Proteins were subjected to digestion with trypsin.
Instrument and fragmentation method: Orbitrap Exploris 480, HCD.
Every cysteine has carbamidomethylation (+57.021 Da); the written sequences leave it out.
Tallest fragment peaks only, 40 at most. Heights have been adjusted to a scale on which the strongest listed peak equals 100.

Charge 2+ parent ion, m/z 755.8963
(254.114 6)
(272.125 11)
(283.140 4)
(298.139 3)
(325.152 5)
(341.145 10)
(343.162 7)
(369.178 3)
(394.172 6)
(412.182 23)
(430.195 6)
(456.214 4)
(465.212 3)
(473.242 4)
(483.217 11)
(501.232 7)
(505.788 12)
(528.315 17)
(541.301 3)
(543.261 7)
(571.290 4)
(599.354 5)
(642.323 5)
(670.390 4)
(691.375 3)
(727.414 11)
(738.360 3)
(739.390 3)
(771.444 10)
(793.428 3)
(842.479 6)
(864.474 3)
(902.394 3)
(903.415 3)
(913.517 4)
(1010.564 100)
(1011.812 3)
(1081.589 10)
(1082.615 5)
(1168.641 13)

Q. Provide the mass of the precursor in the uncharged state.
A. 1509.778 Da, calculated as (m/z − 1.00728) × 2.

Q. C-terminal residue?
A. That is lysine (K).

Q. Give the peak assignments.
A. y6 = 528.32, y7 +A = 599.35, y8 +A = 670.39, y9 +T = 771.44, y10 +A = 842.48, y11 +A = 913.52, y12 +P = 1010.56, y12++ = 505.79, y13 +A = 1081.59, y13++ = 541.30, y14 +S = 1168.64, y17++ +AAA = 691.38, b3 +EAA = 272.13, b4 +A = 343.16, b5 +S = 430.20, b6 +A = 501.23, b3-H2O = 254.11, b4-H2O = 325.15, b5-H2O = 412.18, b6-H2O = 483.22

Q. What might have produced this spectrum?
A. EAAASAPAATAAPAAAAK
Assignment confidence: firm

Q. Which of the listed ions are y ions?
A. y6, y7, y8, y9, y10, y11, y12, y13, y14 and y17.

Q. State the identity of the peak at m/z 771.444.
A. m/z 771.444 is y9: the last 9 residues (TAAPAAAAK), charge 1+.